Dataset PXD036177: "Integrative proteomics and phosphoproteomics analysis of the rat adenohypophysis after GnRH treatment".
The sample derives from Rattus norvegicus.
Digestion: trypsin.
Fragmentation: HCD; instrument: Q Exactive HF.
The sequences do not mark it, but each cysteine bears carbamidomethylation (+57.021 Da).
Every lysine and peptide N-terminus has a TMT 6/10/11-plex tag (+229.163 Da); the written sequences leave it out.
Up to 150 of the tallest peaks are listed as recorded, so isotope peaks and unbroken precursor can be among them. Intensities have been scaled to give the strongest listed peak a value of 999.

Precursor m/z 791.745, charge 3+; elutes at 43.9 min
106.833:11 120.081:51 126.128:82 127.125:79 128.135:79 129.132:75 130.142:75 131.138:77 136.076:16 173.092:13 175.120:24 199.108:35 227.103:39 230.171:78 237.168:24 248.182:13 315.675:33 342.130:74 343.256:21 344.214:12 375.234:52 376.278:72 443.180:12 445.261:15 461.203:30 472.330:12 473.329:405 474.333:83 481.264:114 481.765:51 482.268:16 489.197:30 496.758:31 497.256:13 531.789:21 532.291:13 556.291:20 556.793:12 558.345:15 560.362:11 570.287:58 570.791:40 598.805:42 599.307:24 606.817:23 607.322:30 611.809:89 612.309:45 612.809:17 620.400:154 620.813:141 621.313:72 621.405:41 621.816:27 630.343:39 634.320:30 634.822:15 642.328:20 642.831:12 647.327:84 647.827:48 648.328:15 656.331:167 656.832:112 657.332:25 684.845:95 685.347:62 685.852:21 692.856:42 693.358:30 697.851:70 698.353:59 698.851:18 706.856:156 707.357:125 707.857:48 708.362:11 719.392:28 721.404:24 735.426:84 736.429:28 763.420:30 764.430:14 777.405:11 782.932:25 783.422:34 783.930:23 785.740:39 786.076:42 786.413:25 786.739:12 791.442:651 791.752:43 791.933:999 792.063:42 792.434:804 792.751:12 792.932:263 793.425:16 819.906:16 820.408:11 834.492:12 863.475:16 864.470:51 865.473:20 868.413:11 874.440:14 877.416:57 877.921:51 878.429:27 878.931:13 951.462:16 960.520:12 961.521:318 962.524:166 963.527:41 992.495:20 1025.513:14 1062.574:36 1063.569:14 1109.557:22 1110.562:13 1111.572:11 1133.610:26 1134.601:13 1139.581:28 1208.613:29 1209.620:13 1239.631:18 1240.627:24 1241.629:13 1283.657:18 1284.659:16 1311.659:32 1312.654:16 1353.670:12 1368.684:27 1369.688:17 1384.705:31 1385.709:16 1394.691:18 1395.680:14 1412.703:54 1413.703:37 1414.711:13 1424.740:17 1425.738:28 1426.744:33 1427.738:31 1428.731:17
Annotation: 376.278 is y(1); 473.329 is y(2); 237.168 is y(2)²⁺; 620.400 is y(3); 735.426 is y(4); 864.470 is y(5); 961.521 is y(6); 481.264 is y(6)²⁺; 1062.574 is y(7); 531.789 is y(7)²⁺; 1133.610 is y(8); 630.343 is b(3); 315.675 is b(3)²⁺; 992.495 is b(7); 496.758 is b(7)²⁺; 1139.581 is b(8); 570.287 is b(8)²⁺; 1240.627 is b(9); 620.813 is b(9)²⁺; 1311.659 is b(10); 656.331 is b(10)²⁺; 1412.703 is b(11); 706.856 is b(11)²⁺; 819.906 is b(13)²⁺; 877.416 is b(14)²⁺; 611.809 is b(9)-H2O²⁺; 647.327 is b(10)-H2O²⁺; 1394.691 is b(11)-H2O; 697.851 is b(11)-H2O²⁺; 868.413 is b(14)-H2O²⁺; 1111.572 is a(8); 1283.657 is a(10); 1384.705 is a(11); 785.740 is precursor-H2O³⁺; 173.092 is internal TA; 199.108 is internal TP; 227.103 is internal PE; 342.130 is internal PED; 443.180 is internal TPED; 489.197 is internal PEDF; 120.081 is imm. F; 230.171 is intact tag; 126.128 is reporter; 127.125 is reporter; 128.135 is reporter; 129.132 is reporter; 130.142 is reporter; 131.138 is reporter; 474.333 is y(2)+i; 481.765 is y(6)²⁺+i; 482.268 is y(6)²⁺+2i; 497.256 is b(7)²⁺+i; 532.291 is y(7)²⁺+i; 570.791 is b(8)²⁺+i; 612.309 is b(9)-H2O²⁺+i; 612.809 is b(9)-H2O²⁺+2i; 621.313 is b(9)²⁺+i; 621.405 is y(3)+i; 621.816 is b(9)²⁺+2i; 647.827 is b(10)-H2O²⁺+i; 648.328 is b(10)-H2O²⁺+2i; 656.832 is b(10)²⁺+i; 657.332 is b(10)²⁺+2i; 698.353 is b(11)-H2O²⁺+i; 698.851 is b(11)-H2O²⁺+2i; 707.357 is b(11)²⁺+i; 707.857 is b(11)²⁺+2i; 708.362 is b(11)²⁺+3i; 736.429 is y(4)+i; 786.076 is precursor-H2O³⁺+i; 786.413 is precursor-H2O³⁺+2i; 820.408 is b(13)²⁺+i; 865.473 is y(5)+i; 877.921 is b(14)²⁺+i; 878.429 is b(14)²⁺+2i; 878.931 is b(14)²⁺+3i; 962.524 is y(6)+i; 963.527 is y(6)+2i; 1063.569 is y(7)+i; 1241.629 is b(9)+i; 1284.659 is a(10)+i; 1312.654 is b(10)+i; 1385.709 is a(11)+i; 1413.703 is b(11)+i; 1414.711 is b(11)+2i
Peptide: REDGGFTFTATPEDFPK
Conf.: very strong, 99%
Elemental formula: C102[13C]8H163N23[15N]2O33
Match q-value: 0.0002
From protein: Transducin beta-like protein 2 (Tbl2, A6J0E6)
Order taken from the database: R1-D3, G4-T7